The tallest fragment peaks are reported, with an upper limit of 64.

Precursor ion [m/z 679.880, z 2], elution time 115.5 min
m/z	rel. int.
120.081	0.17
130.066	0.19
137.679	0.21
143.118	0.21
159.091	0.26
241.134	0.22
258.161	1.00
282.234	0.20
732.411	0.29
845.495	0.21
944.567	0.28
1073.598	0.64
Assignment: WVEVLAEFLPR - 0.90
Modifications: none; Formula: C66H99N15O16; Theoretical neutral mass: 1357.7394 Da; Matched intensity: 74%; Order taken from the database: W1-V2, A6-R11
Peak annotations: y6+ = 732.411, y7+ = 845.495, y8+ = 944.567, y9+ = 1073.598, a2+ = 258.161, immonium F = 120.081, immonium W = 159.091

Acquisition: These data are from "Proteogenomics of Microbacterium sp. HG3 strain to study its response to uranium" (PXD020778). Source organism: Microbacterium sp. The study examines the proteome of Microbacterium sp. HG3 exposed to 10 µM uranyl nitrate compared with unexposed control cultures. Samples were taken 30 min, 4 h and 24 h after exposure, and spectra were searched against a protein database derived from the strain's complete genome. Sample details: strain: HG3. Proteins were digested with trypsin. The experiment used Q Exactive HF as its mass spectrometer.